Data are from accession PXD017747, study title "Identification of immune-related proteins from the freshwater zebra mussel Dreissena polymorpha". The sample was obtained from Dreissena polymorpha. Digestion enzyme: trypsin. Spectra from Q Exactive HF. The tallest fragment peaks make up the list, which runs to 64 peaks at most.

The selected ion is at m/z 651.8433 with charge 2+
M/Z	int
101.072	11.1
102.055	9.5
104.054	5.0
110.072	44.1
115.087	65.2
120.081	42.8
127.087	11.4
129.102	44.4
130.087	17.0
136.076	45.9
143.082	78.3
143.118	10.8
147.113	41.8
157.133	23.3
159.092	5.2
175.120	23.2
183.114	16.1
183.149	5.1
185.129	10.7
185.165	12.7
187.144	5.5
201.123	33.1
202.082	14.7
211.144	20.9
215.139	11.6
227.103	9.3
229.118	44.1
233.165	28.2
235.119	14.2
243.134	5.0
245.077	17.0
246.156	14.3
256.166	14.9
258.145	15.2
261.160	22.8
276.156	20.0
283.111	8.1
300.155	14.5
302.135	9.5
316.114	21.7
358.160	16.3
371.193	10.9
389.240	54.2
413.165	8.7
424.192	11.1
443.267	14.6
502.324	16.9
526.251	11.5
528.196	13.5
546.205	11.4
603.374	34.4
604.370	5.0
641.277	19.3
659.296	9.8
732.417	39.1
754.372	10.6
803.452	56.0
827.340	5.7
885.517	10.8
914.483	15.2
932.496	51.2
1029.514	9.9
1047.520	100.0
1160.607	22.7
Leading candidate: AALDEAETILEK 99%
Modified residues: none | Calculated monoisotopic mass: 1301.6715 Da | Mass error: +0.4 ppm | Explained intensity: 65% | Bond coverage: 10 of 11 | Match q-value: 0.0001 | Observed mass: 1301.672 Da | Stretches of unproven order: none
Peak annotations: y(9) at 1047.520, b(2) at 143.082, a(2) at 115.087, y(7) at 803.452, y(3) at 389.240, y(8) at 932.496, y(1)-H2O at 129.102, int LD at 229.118, y(1) at 147.113, y(6) at 732.417, y(5) at 603.374, int LD-CO at 201.123, int AL-CO at 157.133, y(10) at 1160.607, int DEA at 316.114, y(2) at 276.156, y(1)-NH3 at 130.087, int DE at 245.077, y(4) at 502.324, int LDE at 358.160, y(8)-H2O at 914.483, y(2)-H2O at 258.145, b(3) at 256.166, int ALD at 300.155, int TI at 215.139, b(4) at 371.193, int AL at 185.129, y(9)-H2O at 1029.514, int AET at 302.135, immonium E at 102.055, int TI-CO at 187.144, int LE at 243.134